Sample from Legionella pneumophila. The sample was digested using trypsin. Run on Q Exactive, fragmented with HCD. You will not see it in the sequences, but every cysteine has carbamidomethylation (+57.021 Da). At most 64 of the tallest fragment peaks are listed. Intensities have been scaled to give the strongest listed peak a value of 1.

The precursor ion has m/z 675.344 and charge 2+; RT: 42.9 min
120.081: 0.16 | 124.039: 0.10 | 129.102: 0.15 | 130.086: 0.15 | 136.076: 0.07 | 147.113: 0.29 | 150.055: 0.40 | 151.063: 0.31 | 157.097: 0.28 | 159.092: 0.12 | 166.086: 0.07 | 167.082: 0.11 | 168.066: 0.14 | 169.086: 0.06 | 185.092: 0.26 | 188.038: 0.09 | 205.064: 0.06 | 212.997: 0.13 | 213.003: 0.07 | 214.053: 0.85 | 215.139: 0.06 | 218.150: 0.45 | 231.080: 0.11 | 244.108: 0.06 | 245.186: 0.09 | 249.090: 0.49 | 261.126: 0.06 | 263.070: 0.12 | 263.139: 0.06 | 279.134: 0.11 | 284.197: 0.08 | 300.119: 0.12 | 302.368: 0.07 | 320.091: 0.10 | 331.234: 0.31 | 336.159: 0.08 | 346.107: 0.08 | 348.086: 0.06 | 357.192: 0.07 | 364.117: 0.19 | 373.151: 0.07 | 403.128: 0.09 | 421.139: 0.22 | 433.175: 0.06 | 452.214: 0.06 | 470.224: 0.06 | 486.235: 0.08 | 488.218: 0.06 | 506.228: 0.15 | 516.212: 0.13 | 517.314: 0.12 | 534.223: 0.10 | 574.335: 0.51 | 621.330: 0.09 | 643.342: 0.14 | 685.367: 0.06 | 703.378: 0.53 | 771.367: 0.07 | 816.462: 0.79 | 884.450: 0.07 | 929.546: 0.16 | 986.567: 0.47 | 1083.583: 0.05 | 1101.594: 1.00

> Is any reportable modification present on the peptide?
Yes. Reportable: oxidation on M2.

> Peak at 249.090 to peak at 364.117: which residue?
The spacing of 115.027 matches aspartate (D), whose residue mass is 115.027.

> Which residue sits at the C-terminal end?
The residue is lysine (K).

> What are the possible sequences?
TM(+15.99)DGLLEGWLAK (99%)

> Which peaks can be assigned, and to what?
129.102 -> y1-H2O; 130.086 -> y1-NH3; 147.113 -> y1; 159.092 -> Imm-W; 185.092 -> b2-CH4SO; 218.150 -> y2; 231.080 -> b2-H2O; 244.108 -> internal GW; 249.090 -> b2; 263.070 -> internal M(+15.99)D; 284.197 -> internal GLL; 300.119 -> b3-CH4SO; 320.091 -> internal M(+15.99)DG; 331.234 -> y3; 346.107 -> b3-H2O; 357.192 -> internal GWL; 364.117 -> b3; 373.151 -> internal EGW; 403.128 -> b4-H2O; 421.139 -> b4; 433.175 -> internal M(+15.99)DGL; 470.224 -> b5-CH4SO; 486.235 -> internal LEGW; 506.228 -> a5; 516.212 -> b5-H2O; 517.314 -> y4; 534.223 -> b5; 574.335 -> y5; 643.342 -> prec-CH4SO^2; 685.367 -> y6-H2O; 703.378 -> y6; 816.462 -> y7; 929.546 -> y8; 986.567 -> y9; 1083.583 -> y10-H2O; 1101.594 -> y10

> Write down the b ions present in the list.
b2, b3, b4 and b5.

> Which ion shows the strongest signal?
The peak at m/z 1101.594 is y10: the last 10 residues (DGLLEGWLAK), charge 1+.